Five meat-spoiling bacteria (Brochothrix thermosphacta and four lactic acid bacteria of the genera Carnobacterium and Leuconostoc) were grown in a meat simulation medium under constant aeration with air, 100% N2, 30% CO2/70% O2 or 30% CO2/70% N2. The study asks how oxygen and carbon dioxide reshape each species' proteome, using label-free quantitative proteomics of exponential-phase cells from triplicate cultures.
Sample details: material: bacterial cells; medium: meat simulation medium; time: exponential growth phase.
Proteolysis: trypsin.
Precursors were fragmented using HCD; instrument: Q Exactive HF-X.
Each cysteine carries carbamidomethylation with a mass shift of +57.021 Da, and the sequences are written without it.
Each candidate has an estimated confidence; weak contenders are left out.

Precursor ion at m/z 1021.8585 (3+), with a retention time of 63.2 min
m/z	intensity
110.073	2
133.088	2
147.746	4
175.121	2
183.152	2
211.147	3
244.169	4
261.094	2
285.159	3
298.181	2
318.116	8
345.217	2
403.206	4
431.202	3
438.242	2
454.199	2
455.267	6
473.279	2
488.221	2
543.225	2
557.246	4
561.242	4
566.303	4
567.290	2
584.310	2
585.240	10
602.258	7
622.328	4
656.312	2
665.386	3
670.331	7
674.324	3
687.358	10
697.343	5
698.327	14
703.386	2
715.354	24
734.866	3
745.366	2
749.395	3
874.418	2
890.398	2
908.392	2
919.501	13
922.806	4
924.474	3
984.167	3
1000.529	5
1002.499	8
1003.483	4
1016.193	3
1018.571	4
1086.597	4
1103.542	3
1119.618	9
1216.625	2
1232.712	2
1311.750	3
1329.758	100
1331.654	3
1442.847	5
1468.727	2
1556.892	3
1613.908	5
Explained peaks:
- y1, 175.12
- y6, 703.39
- y9, 1002.50
- y10, 1103.54
- y11, 1216.63
- y12, 1331.65
- y13, 1468.73
- y13^2, 734.87
- y25^3, 922.81
- y27^3, 984.17
- b2, 211.15
- b3, 298.18
- b17^2, 924.47
- a2, 183.15
- prec-64^3, 1000.53
- prec-17^3, 1016.19
- immonium H, 110.07
Top hit: LPSPSM[+15.9949]INEEVIVVAHDLTPSDTAQLDR
Reliability: 90%
Modifications: oxidation on M6 | Precursor mass error: +10.0 ppm | Share of listed intensity explained: 14% | Cleavages seen: 10 of 27 | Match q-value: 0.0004 | Protein's organism: Carnobacterium divergens | Measured neutral mass: 3062.554 Da | Stretches of unproven order: P4-A15, P20-D22, T23-D27